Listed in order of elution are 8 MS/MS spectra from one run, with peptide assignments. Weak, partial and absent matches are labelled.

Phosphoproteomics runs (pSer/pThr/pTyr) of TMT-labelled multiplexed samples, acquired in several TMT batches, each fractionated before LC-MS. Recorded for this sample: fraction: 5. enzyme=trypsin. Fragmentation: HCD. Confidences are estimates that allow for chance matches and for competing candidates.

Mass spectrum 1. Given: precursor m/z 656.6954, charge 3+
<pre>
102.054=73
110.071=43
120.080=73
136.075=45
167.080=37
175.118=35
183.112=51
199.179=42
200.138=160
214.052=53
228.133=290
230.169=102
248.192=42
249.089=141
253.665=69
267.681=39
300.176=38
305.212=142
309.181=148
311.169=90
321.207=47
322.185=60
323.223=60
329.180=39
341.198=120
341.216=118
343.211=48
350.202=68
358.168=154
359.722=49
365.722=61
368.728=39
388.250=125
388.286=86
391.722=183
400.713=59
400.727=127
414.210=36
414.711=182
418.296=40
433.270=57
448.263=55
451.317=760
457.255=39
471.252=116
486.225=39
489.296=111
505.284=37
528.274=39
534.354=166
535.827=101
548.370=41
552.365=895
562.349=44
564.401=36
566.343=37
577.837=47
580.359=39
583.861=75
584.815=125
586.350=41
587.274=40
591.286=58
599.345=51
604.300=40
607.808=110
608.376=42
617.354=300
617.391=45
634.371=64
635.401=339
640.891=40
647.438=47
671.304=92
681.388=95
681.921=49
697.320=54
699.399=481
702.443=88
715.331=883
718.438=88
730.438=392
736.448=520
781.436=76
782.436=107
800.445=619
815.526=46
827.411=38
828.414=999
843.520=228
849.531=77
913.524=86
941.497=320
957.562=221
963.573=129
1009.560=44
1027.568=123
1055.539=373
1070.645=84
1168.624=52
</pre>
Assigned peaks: 451.317 y1; 552.365 y2; 699.399 y3; 350.202 y3^2+; 800.445 y4; 400.727 y4^2+; 913.524 y5; 1027.568 y6; 486.225 b1; 587.274 b2; 715.331 b3; 828.414 b4; 941.497 b5; 1055.539 b6; 1168.624 b7; 534.354 y2-H2O; 267.681 y2-H2O^2+; 635.401 y3-CH4SO; 681.388 y3-H2O; 341.198 y3-H2O^2+; 736.448 y4-CH4SO; 782.436 y4-H2O; 368.728 y4-CH4SO^2+; 391.722 y4-H2O^2+; 849.531 y5-CH4SO; 448.263 y5-H2O^2+; 963.573 y6-CH4SO; 1009.560 y6-H2O; 505.284 y6-H2O^2+; 489.296 b2-H3PO4; 617.354 b3-H3PO4; 697.320 b3-H2O; 730.438 b4-H3PO4; 843.520 b5-H3PO4; 957.562 b6-H3PO4; 1070.645 b7-H3PO4; 200.138 internal-IN-CO; 228.133 internal-IN; 249.089 internal-TM(ox); 311.169 internal-NIT-H2O; 329.180 internal-NIT; 341.216 internal-IIN; 305.212 cleaved tag
Putative IDs:
#1 (tmtpro)-T(ph)TQIINITM(ox)TK(tmtpro) [0.99]
Modifications: a TMTpro tag on the N-terminus, phosphorylation on T1, oxidation on M9 and a TMTpro tag on K11; Precursor mass error: -0.8 ppm; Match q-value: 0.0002

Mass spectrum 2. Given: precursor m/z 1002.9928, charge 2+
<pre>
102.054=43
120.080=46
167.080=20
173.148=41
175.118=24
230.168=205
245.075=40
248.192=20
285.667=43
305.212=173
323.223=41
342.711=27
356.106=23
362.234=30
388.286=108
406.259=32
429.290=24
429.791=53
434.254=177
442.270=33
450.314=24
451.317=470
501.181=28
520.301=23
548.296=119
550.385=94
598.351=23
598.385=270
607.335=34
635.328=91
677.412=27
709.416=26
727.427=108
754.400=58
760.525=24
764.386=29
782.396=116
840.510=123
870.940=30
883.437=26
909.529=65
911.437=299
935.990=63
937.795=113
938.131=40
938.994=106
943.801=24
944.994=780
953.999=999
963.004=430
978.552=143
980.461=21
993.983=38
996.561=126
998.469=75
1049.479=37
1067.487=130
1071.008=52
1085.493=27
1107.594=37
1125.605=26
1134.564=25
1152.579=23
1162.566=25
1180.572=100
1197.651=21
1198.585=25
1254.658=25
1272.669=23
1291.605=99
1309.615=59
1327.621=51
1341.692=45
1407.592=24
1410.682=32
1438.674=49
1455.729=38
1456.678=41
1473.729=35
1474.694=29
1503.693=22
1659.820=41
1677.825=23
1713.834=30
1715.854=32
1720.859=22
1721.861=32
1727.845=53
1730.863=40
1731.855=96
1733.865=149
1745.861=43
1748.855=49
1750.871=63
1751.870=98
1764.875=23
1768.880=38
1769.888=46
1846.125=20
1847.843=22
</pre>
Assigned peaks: 451.317 y1; 598.385 y2; 727.427 y3; 840.510 y4; 434.254 b1; 548.296 b2; 635.328 b3; 782.396 b4; 911.437 b5; 998.469 b6; 1407.592 b9; 709.416 y3-H2O; 909.529 y5-H3PO4; 996.561 y6-H3PO4; 1125.605 y7-H3PO4; 1272.669 y8-H3PO4; 764.386 b4-H2O; 980.461 b6-H2O; 1067.487 b7-H3PO4; 1180.572 b8-H3PO4; 1309.615 b9-H3PO4; 1456.678 b10-H3PO4; 406.259 a1; 520.301 a2; 607.335 a3; 754.400 a4; 883.437 a5; 953.999 parent-H3PO4^2+; 993.983 parent-H2O^2+; 102.054 E immonium; 120.080 F immonium; 305.212 cleaved tag
Putative IDs:
#1 (tmtpro)-ENSFESS(ph)LEFK(tmtpro) [0.99]
Modifications: a TMTpro tag on the N-terminus, phosphorylation on S7 and a TMTpro tag on K11; Precursor mass error: -1.4 ppm; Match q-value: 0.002

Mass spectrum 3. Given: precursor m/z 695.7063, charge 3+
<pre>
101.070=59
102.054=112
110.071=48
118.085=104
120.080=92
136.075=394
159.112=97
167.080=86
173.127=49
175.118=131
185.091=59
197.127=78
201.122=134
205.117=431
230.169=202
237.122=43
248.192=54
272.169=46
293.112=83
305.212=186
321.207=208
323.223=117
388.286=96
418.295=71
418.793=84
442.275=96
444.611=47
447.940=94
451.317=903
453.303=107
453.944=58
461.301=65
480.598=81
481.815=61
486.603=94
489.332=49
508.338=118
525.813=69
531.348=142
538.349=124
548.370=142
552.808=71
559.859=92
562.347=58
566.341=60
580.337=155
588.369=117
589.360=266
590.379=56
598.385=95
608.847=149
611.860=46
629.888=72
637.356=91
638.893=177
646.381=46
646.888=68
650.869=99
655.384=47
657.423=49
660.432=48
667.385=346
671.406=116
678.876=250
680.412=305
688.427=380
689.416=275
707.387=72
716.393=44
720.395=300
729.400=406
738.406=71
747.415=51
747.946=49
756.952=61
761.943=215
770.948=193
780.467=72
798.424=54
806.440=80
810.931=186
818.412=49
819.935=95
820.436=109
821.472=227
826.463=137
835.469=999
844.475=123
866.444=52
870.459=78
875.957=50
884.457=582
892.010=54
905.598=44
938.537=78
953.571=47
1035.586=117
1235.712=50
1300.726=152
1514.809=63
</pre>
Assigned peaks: 118.085 y1; 205.117 y2; 418.793 b2^2+; 580.337 b5^2+; 608.847 b6^2+; 637.356 b7^2+; 738.406 b9^2+; 819.935 b10^2+; 884.457 b11^2+; 905.598 b3-H3PO4; 453.303 b3-H3PO4^2+; 481.815 b4-H3PO4^2+; 531.348 b5-H3PO4^2+; 559.859 b6-H3PO4^2+; 588.369 b7-H3PO4^2+; 638.893 b8-H3PO4^2+; 678.876 b8-H2O^2+; 689.416 b9-H3PO4^2+; 729.400 b9-H2O^2+; 770.948 b10-H3PO4^2+; 810.931 b10-H2O^2+; 835.469 b11-H3PO4^2+; 892.010 b12-H3PO4^2+; 102.054 E immonium; 136.075 Y immonium; 305.212 cleaved tag; 820.436 b10^2+ iso1
Putative IDs:
#1 (tmtpro)-K(tmtpro)VS(ph)GVGGTTYEISV [0.99]
Modifications: a TMTpro tag on the N-terminus, a TMTpro tag on K1 and phosphorylation on S3; Precursor mass error: -3.9 ppm; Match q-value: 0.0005

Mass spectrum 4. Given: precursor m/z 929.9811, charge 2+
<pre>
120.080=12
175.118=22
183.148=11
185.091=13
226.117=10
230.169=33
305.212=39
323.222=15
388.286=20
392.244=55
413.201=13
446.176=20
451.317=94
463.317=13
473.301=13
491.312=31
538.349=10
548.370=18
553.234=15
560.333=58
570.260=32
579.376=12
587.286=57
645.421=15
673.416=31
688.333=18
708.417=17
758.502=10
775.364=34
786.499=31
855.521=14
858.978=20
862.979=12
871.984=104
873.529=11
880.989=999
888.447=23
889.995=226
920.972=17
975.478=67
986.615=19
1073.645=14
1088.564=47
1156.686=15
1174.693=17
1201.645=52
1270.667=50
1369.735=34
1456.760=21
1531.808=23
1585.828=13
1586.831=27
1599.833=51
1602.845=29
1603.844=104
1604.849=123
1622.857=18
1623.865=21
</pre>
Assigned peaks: 175.118 y1; 587.286 y5; 688.333 y6; 775.364 y7; 888.447 y8; 975.478 y9; 1088.564 y10; 1201.645 y11; 392.244 b1; 491.312 b2; 570.260 y5-NH3; 1270.667 y12-H3PO4; 473.301 b2-H2O; 560.333 b3-H3PO4; 673.416 b4-H3PO4; 786.499 b5-H3PO4; 873.529 b6-H3PO4; 986.615 b7-H3PO4; 1073.645 b8-H3PO4; 1174.693 b9-H3PO4; 463.317 a2; 880.989 parent-H3PO4^2+; 920.972 parent-H2O^2+; 305.212 cleaved tag
Putative IDs:
#1 (tmtpro)-SVS(ph)LLSLSTPNSNR [0.99]
Modifications: a TMTpro tag on the N-terminus and phosphorylation on S3; Precursor mass error: -2.4 ppm; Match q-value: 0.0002

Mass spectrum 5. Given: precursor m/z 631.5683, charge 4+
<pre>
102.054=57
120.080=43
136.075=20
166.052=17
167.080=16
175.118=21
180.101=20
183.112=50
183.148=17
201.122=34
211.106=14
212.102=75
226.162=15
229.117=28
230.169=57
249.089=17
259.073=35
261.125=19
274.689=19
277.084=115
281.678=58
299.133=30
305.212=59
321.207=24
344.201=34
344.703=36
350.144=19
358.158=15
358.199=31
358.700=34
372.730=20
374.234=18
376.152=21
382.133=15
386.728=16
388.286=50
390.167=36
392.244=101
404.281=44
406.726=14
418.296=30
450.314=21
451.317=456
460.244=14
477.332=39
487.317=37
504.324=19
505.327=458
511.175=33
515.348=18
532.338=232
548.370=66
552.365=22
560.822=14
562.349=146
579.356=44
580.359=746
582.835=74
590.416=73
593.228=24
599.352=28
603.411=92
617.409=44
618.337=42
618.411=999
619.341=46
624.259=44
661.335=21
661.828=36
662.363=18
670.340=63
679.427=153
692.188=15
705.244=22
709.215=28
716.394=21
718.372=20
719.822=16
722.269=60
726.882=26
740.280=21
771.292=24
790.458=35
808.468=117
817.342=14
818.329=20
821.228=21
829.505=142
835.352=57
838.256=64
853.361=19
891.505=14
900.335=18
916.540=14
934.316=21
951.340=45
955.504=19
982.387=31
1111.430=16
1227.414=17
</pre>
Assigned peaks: 451.317 y1; 226.162 y1^2+; 580.359 y2; 679.427 y3; 808.468 y4; 955.504 y5; 392.244 b1; 505.327 b2; 618.411 b3; 829.505 b5; 916.540 b6; 562.349 y2-H2O; 281.678 y2-H2O^2+; 790.458 y4-H2O; 891.505 y5-CH4SO; 487.317 b2-H2O; 477.332 a2; 590.416 a3; 201.122 internal-EV-CO; 211.106 internal-EV-H2O; 212.102 internal-PN; 229.117 internal-EV; 249.089 internal-M(ox)E-CO; 259.073 internal-M(ox)E-H2O; 261.125 internal-LM(ox); 277.084 internal-M(ox)E; 299.133 internal-PNS; 358.158 internal-DEL; 376.152 internal-M(ox)EV; 390.167 internal-ELM(ox); 709.215 internal-PNSS(ph)QD; 102.054 E immonium; 305.212 cleaved tag
Putative IDs:
#1 (tmtpro)-SLLPNSS(ph)QDELM(ox)EVEK(tmtpro) [0.95]
Modifications: a TMTpro tag on the N-terminus, phosphorylation on S7, oxidation on M12 and a TMTpro tag on K16; Precursor mass error: -1.2 ppm; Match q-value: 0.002

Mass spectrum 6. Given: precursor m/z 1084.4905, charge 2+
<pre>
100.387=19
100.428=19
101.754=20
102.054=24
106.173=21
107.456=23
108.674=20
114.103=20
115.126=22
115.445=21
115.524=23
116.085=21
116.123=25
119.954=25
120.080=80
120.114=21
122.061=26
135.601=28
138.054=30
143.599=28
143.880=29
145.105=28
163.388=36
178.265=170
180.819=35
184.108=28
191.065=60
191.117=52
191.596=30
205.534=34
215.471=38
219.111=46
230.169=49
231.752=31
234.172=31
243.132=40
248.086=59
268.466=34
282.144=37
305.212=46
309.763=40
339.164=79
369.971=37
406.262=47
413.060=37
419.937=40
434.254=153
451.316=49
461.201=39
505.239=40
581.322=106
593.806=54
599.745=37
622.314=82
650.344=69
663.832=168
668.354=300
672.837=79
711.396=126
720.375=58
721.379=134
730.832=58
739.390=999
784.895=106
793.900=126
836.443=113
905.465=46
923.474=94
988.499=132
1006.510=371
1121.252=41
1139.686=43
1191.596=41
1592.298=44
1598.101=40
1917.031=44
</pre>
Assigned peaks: 191.065 y2; 248.086 y3; 434.254 b1; 581.322 b2; 668.354 b3; 739.390 b4; 836.443 b5; 923.474 b6; 650.344 b3-H2O; 721.379 b4-H2O; 905.465 b6-H2O; 1006.510 b7-H3PO4; 406.262 a1; 711.396 a4; 191.117 internal-FA-CO; 219.111 internal-FA; 243.132 internal-LE; 102.054 E immonium; 120.080 F immonium; 305.212 cleaved tag
Putative IDs:
#1 (tmtpro)-EFSAPST(ph)PTGTLEFAGGD [0.80]
#2 (tmtpro)-EFSAPSTPTGT(ph)LEFAGGD [0.05]
#3 (tmtpro)-EFSAPSTPT(ph)GTLEFAGGD [0.05]
Localization is not certain.

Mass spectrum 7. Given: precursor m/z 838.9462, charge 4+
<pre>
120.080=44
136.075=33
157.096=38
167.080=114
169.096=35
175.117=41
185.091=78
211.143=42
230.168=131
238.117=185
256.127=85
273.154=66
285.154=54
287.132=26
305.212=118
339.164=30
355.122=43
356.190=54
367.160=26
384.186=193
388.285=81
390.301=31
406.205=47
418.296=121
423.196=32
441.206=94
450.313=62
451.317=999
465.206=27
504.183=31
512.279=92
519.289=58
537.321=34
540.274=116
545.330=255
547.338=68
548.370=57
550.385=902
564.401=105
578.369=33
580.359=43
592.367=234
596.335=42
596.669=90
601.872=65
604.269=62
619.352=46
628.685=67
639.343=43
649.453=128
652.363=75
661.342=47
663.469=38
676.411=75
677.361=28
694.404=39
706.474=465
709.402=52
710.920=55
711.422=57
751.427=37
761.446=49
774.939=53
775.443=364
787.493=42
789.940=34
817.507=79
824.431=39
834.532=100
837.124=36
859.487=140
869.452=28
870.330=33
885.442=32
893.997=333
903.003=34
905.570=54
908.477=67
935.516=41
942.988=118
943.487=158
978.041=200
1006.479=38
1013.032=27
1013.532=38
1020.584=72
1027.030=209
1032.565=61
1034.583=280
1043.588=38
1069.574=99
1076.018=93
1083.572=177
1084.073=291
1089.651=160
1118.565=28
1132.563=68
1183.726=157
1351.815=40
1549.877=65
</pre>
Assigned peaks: 451.317 y1; 550.385 y2; 649.453 y3; 706.474 y4; 834.532 y5; 905.570 y6; 1089.651 y8; 545.330 y8^2+; 601.872 y9^2+; 418.296 b1; 547.338 b2; 694.404 b3; 751.427 b4; 1183.726 b5; 592.367 b5^2+; 1351.815 b7; 676.411 b7^2+; 824.431 b9^2+; 908.477 b11^2+; 1076.018 b14^2+; 1132.563 b15^2+; 817.507 y5-NH3; 710.920 b8-H3PO4^2+; 1549.877 b9-H3PO4; 775.443 b9-H3PO4^2+; 859.487 b11-H3PO4^2+; 942.988 b12-H3PO4^2+; 1027.030 b14-H3PO4^2+; 1083.572 b15-H3PO4^2+; 390.301 a1; 157.096 internal-GV; 167.080 internal-PS-H2O; 169.096 internal-PA; 185.091 internal-PS; 211.143 internal-LP; 238.117 internal-PSA-H2O; 256.127 internal-PSA; 285.154 internal-QGV; 287.132 internal-SAQ; 356.190 internal-AQGV; 384.186 internal-PSAQ; 441.206 internal-PSAQG; 504.183 internal-PAS(ph)PA; 540.274 internal-PSAQGV; 120.080 F immonium; 305.212 cleaved tag; 711.422 b8-H3PO4^2+ iso1; 943.487 b12-H3PO4^2+ iso1; 1084.073 b15-H3PO4^2+ iso1
Putative IDs:
#1 (tmtpro)-LEFGK(tmtpro)PAS(ph)EPAS(ph)PALPSAQGVVK(tmtpro) [0.99]
Modifications: a TMTpro tag on the N-terminus, a TMTpro tag on K5, phosphorylation on S8, phosphorylation on S12 and a TMTpro tag on K23; Precursor mass error: -4.3 ppm; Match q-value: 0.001

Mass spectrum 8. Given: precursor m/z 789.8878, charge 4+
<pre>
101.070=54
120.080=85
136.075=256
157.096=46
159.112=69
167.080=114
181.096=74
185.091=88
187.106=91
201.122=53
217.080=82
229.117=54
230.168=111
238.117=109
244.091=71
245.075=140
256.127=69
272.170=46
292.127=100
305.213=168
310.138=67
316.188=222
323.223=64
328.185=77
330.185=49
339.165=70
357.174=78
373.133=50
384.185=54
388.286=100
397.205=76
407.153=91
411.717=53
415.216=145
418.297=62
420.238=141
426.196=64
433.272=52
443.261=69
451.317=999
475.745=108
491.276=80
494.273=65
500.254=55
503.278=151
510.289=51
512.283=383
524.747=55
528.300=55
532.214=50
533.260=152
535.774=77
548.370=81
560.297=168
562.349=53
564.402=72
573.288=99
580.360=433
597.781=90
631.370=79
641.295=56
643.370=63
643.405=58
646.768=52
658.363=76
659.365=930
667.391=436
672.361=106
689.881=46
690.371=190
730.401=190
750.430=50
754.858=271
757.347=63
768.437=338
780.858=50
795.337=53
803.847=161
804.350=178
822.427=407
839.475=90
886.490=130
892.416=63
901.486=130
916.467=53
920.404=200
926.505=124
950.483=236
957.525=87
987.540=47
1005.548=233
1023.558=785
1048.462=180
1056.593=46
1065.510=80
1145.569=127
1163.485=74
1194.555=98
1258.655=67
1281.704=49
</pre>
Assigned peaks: 451.317 y1; 580.360 y2; 667.391 y3; 768.437 y4; 839.475 y5; 926.505 y6; 1023.558 y7; 512.283 y7^2+; 420.238 b1; 491.276 b2; 757.347 b4; 920.404 b5; 1048.462 b6; 1163.485 b7; 562.349 y2-H2O; 750.430 y4-H2O; 1005.548 y7-H2O; 503.278 y7-H2O^2+; 560.297 b3-H3PO4; 659.365 b4-H3PO4; 822.427 b5-H3PO4; 950.483 b6-H3PO4; 1065.510 b7-H3PO4; 1194.555 b8-H3PO4; 157.096 internal-PS-CO; 159.112 internal-SV-CO; 167.080 internal-PS-H2O; 185.091 internal-PS; 187.106 internal-SV; 201.122 internal-LS; 217.080 internal-ES; 229.117 internal-LD; 238.117 internal-PSA-H2O; 244.091 internal-QD; 245.075 internal-DE; 256.127 internal-PSA; 292.127 internal-YQ; 328.185 internal-VLD; 357.174 internal-PSAT; 373.133 internal-QDE; 407.153 internal-YQD; 415.216 internal-SVLD; 101.070 Q immonium; 136.075 Y immonium; 305.213 cleaved tag
Putative IDs:
#1 (tmtpro)-DAS(ph)VYQDESNLSVLDIPSATSEK(tmtpro) [0.99]
Modifications: a TMTpro tag on the N-terminus, phosphorylation on S3 and a TMTpro tag on K23; Precursor mass error: -5.9 ppm; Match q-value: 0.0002